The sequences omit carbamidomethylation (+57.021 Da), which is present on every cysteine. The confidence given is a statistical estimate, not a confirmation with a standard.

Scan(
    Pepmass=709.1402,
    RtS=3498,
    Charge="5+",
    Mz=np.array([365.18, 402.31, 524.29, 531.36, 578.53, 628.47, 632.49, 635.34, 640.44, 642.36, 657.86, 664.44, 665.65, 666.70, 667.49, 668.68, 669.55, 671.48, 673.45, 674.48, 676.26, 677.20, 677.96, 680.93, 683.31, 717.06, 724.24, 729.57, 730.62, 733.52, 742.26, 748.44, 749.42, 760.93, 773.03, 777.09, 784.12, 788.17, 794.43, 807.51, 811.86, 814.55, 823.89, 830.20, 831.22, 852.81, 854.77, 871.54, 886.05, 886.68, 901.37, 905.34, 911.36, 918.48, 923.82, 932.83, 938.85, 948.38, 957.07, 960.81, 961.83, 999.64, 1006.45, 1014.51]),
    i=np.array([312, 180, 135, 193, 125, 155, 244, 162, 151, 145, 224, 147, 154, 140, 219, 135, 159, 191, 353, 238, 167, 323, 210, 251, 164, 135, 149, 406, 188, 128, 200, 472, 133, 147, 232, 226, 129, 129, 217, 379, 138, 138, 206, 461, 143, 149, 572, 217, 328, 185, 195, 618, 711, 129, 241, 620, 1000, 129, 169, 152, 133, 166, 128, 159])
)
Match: SGHSDSN[Deamidated]GFAGHINLPDLVQQSHSPAGTPTEGLGR (confidence 0.65); or SGHSDSNGFAGHIN[Deamidated]LPDLVQQSHSPAGTPTEGLGR (confidence 0.15)
The fragments leave the site open.
Neutral mass: 3540.665 Da
What each peak is (top candidate): {"b28^3": 938.85, "b18^2": 911.36, "b17^2": 854.77, "b24^3 or y8": 830.20, "y7": 729.57, "b26^3": 886.05, "y6": 632.49, "y5": 531.36, "y7 iso1": 730.62, "y4": 402.31, "b19^2": 960.81, "b12^2": 578.53}

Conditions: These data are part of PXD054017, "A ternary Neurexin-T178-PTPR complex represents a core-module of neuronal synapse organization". Species listed for the study: Mus musculus and Rattus norvegicus. Conditions of this sample: material: brain membrane fraction; treatment: affinity purification with anti-RTN4R; method: Orbitrap Elite, CID top10. Peptides were generated by digestion with trypsin. Fragment masses are of low resolution, good to about 0.5 m/z.